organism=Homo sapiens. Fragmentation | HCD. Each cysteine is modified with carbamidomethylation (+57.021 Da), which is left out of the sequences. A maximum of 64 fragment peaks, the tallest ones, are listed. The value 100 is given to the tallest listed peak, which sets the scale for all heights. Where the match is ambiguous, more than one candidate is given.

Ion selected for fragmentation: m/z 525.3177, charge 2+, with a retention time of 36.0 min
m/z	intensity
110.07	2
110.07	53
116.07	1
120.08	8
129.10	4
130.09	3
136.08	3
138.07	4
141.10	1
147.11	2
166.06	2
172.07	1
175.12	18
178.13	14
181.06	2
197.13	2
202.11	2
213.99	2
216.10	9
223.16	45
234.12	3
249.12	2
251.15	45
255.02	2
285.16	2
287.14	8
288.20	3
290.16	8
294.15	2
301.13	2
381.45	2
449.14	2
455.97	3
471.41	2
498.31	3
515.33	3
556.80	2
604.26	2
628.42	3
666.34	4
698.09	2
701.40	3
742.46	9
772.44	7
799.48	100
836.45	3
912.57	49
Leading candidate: HLGNLQVLR
Chance of being right: 99%
Lower-ranked matches: nothing close
PTMs: none; Calculated mass: 1048.6142 Da; Bonds covered: 7 of 8; Source protein: Leucine-rich repeat-containing protein 15 (LRRC15, Q8TF66); Protein positions: 195-203; Organism: Homo sapiens; Order not fixed by the main ion series: Q6-V7
What each peak is:
y7+: 799.48
H immonium: 110.07
y8+: 912.57
a2+: 223.16
b2+: 251.15
y1+: 175.12
y6+: 742.46
b3-H2O+: 290.16
y4-NH3+: 498.31
y4+: 515.33
y2+: 288.20
y5+: 628.42
int LGN: 285.16
int GN: 172.07